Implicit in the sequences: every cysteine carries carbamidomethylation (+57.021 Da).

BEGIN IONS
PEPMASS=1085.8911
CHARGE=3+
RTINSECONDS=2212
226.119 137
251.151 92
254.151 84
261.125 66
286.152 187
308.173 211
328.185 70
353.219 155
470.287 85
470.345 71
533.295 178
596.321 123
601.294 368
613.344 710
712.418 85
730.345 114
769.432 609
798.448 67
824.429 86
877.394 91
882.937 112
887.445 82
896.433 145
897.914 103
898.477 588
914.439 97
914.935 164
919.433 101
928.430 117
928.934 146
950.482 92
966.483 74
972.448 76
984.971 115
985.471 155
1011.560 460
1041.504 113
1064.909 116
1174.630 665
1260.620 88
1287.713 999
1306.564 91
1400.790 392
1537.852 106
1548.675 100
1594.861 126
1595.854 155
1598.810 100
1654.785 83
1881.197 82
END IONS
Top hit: ERSIDEM(ox)KDADELIGHILYLEGVPNVQR
Probability correct: 90%
Close rivals: none
Modifications: oxidation on M7 | Chemical formula: C140H227N39O48S | Calculated mass: 3254.6241 Da | Bonds covered: 15 of 27 | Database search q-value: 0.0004 | From protein: Bacterioferritin (bfrB, A0A0K2G8K8) | Position in protein: 46-73 | Species: Nitrospira moscoviensis | Order not shown by the fragments: E1-R2, S3-D5, M7-D11, E12-L13, P24-R28
Peak annotations:
  251.151 internal HI
  254.151 internal GVP
  286.152 b(2)
  308.173 internal IGH
  596.321 y(5)-NH3
  601.294 b(5)
  613.344 y(5)
  712.418 y(6)
  730.345 b(6)
  769.432 y(7)
  898.477 y(8)
  919.433 b(16)-H2O^2
  928.430 b(16)^2
  928.934 b(16)^2 M+1
  984.971 b(17)^2
  985.471 b(17)^2 M+1
  1011.560 y(9)
  1041.504 b(18)^2
  1174.630 y(10)
  1287.713 y(11)
  1306.564 b(11)
  1400.790 y(12)
  1537.852 y(13)
  1548.675 b(13)
  1594.861 y(14)
  1595.854 y(14) M+1
  1654.785 b(15)-CH4SO

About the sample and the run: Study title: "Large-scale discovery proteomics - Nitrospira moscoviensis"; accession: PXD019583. Sampled organism(s): Nitrospira moscoviensis. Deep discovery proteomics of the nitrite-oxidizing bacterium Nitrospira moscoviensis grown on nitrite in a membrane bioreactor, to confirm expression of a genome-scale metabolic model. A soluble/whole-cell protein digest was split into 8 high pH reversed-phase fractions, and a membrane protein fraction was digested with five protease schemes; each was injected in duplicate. Experimental condition: strain: M-1; genome: NZ_CP011801.1; material: cells; medium: NOB mineral salts medium with nitrite; setting: membrane bioreactor, steady state; extract: membrane protein fraction (DDM solubilised). Protease: trypsin. Acquisition was done on Q Exactive.